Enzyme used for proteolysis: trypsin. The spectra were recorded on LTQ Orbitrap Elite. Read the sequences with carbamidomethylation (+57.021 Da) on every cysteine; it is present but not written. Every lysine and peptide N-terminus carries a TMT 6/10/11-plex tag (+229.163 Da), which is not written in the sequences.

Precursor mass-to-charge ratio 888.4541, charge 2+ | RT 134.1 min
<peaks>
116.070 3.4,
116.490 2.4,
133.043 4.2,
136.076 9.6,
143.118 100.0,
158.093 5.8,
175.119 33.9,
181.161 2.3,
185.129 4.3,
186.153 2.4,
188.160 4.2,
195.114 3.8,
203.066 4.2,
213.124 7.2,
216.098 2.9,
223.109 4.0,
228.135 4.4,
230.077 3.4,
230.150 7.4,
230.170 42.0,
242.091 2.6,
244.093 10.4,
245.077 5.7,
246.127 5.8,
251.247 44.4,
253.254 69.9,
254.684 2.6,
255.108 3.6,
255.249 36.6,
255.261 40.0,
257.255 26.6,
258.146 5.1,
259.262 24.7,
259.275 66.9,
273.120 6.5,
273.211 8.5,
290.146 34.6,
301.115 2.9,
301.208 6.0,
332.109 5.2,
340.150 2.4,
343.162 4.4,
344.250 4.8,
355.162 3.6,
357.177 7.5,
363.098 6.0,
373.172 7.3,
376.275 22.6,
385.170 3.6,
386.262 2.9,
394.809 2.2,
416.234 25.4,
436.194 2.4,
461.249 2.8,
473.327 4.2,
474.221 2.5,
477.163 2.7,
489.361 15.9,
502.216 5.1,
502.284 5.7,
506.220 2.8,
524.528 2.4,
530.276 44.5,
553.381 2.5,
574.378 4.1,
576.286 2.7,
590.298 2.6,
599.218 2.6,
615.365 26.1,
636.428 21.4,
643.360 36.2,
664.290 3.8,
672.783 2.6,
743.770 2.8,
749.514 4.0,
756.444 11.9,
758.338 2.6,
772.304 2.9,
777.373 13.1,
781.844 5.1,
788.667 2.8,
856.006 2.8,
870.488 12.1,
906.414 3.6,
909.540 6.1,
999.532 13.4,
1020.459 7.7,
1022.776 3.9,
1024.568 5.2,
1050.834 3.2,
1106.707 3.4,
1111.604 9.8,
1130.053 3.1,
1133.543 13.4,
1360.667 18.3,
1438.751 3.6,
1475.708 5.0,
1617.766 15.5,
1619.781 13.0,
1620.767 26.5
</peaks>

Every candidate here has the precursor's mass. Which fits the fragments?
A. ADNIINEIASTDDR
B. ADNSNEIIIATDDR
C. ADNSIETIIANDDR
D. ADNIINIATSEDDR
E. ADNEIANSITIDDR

Select A (ADNIINEIASTDDR).

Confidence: very high, 99%
Assignments: y1-NH3 = 158.093, y1 = 175.119, cleaved tag = 230.170, y2-NH3 = 273.120, a1 = 273.211, y2 = 290.146, b1 = 301.208, internal-TDD = 332.109, internal-DNI = 343.162, internal-INE = 357.177, b2 = 416.234, y9-NH3^2 = 502.216, a3 = 502.284, y4 = 506.220, b3 = 530.276, a4 = 615.365, b4 = 643.360, y6 = 664.290, b5 = 756.444, y7 = 777.373, b6 = 870.488, y8 = 906.414, b7 = 999.532, y9 = 1020.459, y10 = 1133.543, y12 = 1360.667, y13 = 1475.708